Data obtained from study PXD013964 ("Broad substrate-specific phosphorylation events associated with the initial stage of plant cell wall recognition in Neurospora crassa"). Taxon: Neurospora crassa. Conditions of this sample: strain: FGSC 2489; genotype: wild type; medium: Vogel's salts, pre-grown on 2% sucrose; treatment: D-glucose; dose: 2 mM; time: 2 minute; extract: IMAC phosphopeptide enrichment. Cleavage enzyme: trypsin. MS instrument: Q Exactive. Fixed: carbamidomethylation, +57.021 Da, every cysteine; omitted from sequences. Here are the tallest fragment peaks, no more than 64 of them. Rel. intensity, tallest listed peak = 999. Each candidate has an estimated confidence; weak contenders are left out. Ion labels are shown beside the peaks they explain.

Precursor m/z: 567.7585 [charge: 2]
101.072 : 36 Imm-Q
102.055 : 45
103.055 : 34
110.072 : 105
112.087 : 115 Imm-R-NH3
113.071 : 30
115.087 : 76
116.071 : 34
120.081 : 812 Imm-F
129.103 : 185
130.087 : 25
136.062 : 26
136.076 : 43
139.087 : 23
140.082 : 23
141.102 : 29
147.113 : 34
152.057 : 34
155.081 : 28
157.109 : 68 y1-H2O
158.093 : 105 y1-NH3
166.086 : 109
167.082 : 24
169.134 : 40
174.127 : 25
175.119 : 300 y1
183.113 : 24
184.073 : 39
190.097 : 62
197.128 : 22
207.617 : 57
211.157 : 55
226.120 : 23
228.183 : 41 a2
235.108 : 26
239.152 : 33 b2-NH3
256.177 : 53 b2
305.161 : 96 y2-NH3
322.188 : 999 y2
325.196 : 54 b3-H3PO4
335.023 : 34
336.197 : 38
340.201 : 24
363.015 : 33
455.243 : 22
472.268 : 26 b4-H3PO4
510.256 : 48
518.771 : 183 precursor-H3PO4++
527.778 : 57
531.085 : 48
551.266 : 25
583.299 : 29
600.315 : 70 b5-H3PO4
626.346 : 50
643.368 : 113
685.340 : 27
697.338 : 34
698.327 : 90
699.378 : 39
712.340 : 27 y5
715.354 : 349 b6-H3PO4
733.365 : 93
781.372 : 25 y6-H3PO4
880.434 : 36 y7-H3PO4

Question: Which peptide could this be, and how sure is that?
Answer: RVS[Phospho]FQDFR
P(correct): 0.99

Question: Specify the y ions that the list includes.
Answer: y1, y2 and y5.

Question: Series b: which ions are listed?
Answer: b2.